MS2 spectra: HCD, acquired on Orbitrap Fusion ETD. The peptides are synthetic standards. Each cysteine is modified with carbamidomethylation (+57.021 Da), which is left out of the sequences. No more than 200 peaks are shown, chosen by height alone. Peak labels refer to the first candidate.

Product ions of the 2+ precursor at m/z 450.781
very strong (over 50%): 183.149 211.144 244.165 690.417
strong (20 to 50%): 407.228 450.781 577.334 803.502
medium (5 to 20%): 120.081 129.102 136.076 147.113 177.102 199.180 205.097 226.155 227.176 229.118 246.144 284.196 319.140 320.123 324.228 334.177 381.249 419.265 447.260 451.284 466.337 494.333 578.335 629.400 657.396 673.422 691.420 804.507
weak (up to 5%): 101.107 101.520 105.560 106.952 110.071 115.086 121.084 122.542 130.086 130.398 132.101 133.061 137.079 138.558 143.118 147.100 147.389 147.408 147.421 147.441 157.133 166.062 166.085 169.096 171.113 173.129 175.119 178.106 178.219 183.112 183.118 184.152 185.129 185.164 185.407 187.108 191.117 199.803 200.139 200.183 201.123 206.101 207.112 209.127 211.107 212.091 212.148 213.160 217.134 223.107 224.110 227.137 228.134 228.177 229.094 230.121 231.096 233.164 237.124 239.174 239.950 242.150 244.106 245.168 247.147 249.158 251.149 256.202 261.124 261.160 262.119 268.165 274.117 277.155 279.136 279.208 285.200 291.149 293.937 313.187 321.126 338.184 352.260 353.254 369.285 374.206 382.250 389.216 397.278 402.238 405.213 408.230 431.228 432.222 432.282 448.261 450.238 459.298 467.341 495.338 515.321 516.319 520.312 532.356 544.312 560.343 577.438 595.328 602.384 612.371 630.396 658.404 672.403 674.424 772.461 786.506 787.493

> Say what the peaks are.
147.113 y1 +K
244.165 y2 +P
407.228 y3 +Y
520.312 y4 +I
577.334 y5 +G
690.417 y6 +L
803.502 y7 +L
211.144 b2 +PL
324.228 b3 +L
381.249 b4 +G
494.333 b5 +I
657.396 b6 +Y
129.102 y1-H2O
130.086 y1-NH3
226.155 y2-H2O
227.137 y2-NH3
389.216 y3-H2O
183.149 a2
353.254 a4
466.337 a5
629.400 a6
450.781 precursor++
143.118 LG-CO internal
171.113 LG internal
199.180 LL-CO internal
227.176 LL internal
249.158 IY-CO internal
261.124 YP internal
277.155 IY internal
284.196 LLG internal
334.177 GIY internal
374.206 IYP internal
397.278 LLGI internal
431.228 GIYP internal
447.260 LGIY internal
101.107 immonium K
136.076 immonium Y
137.079 immonium Y 13C
184.152 a2 13C
200.183 LL-CO internal 13C
212.148 b2 13C
228.177 LL internal 13C
245.168 y2 13C
285.200 LLG internal 13C
382.250 b4 13C
408.230 y3 13C
448.261 LGIY internal 13C
451.284 precursor++ 13C
467.341 a5 13C
495.338 b5 13C
578.335 y5 13C
630.396 a6 13C
658.404 b6 13C
691.420 y6 13C
804.507 y7 13C

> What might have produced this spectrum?
#1 PLLGIYPK (secure)

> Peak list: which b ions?
b2, b3, b4, b5 and b6.